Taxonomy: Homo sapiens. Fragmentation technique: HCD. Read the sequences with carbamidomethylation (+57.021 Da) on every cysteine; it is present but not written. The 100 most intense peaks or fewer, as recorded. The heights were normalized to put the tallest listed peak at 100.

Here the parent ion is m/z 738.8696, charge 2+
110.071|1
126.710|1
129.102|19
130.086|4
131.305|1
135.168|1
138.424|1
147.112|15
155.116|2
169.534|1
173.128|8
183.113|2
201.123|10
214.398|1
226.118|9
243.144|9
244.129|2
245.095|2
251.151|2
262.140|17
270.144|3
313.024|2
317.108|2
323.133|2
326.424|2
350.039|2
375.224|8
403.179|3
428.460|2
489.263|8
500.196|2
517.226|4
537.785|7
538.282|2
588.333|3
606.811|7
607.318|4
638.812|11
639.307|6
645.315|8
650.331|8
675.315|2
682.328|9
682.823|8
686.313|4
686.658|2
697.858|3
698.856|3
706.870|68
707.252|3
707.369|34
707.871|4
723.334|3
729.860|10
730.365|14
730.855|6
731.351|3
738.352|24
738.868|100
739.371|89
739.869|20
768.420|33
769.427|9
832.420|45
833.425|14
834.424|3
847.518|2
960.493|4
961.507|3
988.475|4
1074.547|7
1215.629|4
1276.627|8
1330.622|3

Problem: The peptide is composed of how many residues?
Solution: A total of 13 residues.

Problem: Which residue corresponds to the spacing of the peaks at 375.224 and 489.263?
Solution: Taking the difference yields 114.039, in agreement with asparagine (N), residue mass 114.043.

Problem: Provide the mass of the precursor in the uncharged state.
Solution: 1475.725 Da = 2 × (m/z − 1.00728).

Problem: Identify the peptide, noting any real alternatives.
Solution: LSSDNKPM(+15.99)VNLDK, probability 99%

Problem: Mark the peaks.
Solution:
ion	m/z
y1-H2O	129.102
y1-NH3	130.086
y1	147.112
a2	173.128
b2-H2O	183.113
b2	201.123
internal NK	243.144
y2-H2O	244.129
internal PM(+15.99)	245.095
y2	262.140
b3-H2O	270.144
internal SDN	317.108
y3	375.224
b4	403.179
y4	489.263
b5-NH3	500.196
b5	517.226
y9 2+	537.785
y9 2+ iso1	538.282
y5	588.333
y11-CH4SO 2+	606.811
y11-CH4SO 2+ iso1	607.318
y11 2+	638.812
b6	645.315
y12-CH4SO 2+	650.331
y12 2+	682.328
internal PM(+15.99)VNLD	686.313
prec-CH4SO 2+	706.870
prec-CH4SO 2+ iso1	707.369
prec-CH4SO 2+ iso2	707.871
prec-H2O 2+	729.860
prec-NH3 2+	730.365
prec 2+	738.868
prec 2+ iso1	739.371
prec 2+ iso2	739.869
y7-CH4SO	768.420
y7-CH4SO iso1	769.427
y7	832.420
y7 iso1	833.425
y7 iso2	834.424
b9	988.475
y9	1074.547
y11	1276.627
b12	1330.622

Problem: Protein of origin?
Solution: SAP domain-containing ribonucleoprotein (SARNP, P82979), residues 137 to 149.

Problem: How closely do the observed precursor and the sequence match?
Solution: The calculated m/z is 738.8718, so the error is -2.9 ppm.